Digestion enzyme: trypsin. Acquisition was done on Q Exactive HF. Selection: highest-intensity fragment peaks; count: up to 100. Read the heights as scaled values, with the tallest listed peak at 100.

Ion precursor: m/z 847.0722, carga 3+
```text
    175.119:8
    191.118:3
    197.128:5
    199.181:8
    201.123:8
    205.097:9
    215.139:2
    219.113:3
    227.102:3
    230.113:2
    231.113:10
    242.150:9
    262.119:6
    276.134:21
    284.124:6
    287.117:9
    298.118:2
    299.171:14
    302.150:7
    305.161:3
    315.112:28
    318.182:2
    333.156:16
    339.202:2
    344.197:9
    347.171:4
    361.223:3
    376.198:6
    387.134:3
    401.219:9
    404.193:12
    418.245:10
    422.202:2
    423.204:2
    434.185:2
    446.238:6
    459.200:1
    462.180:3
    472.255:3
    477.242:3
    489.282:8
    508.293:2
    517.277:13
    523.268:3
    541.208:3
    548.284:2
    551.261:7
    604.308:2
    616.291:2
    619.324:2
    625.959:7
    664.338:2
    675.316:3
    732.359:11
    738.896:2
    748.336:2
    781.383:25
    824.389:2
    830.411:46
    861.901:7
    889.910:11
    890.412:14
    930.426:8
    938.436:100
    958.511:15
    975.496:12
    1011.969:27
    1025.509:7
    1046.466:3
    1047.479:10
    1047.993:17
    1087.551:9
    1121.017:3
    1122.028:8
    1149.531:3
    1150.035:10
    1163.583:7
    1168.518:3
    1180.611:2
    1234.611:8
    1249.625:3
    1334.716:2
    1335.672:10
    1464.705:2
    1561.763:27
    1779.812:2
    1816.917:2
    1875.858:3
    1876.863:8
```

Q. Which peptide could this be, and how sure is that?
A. GAIGFAFPGC(+57.02)PETFEKPQQQSSR [very high, 99%]

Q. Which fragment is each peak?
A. 175.12 y1 | 191.12 internal FA-CO | 205.10 internal GF | 219.11 internal FA | 227.10 internal PE | 242.15 b3 | 276.13 internal GFA | 299.17 b4 | 302.15 internal FPG | 315.11 internal PGC(+57.02) | 318.18 internal IGF | 387.13 internal C(+57.02)PE | 418.25 a5 | 423.20 internal GFAF | 446.24 b5 | 462.18 internal FPGC(+57.02) | 477.24 y4 | 489.28 a6 | 517.28 b6 | 541.21 internal PGC(+57.02)PE | 664.34 b7 | 732.36 internal PETFEK | 781.38 y13^2 | 830.41 y7 | 889.91 y15^2 | 890.41 y15^2 iso1 | 938.44 y16^2 | 958.51 y8 | 1011.97 y17^2 | 1047.48 y18^2 | 1087.55 y9 | 1121.02 y19^2 | 1149.53 y20^2 | 1234.61 y10 | 1335.67 y11 | 1464.71 y12 | 1561.76 y13 | 1875.86 y16

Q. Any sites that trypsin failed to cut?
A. None present.

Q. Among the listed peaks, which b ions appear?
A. b3, b4, b5, b6 and b7.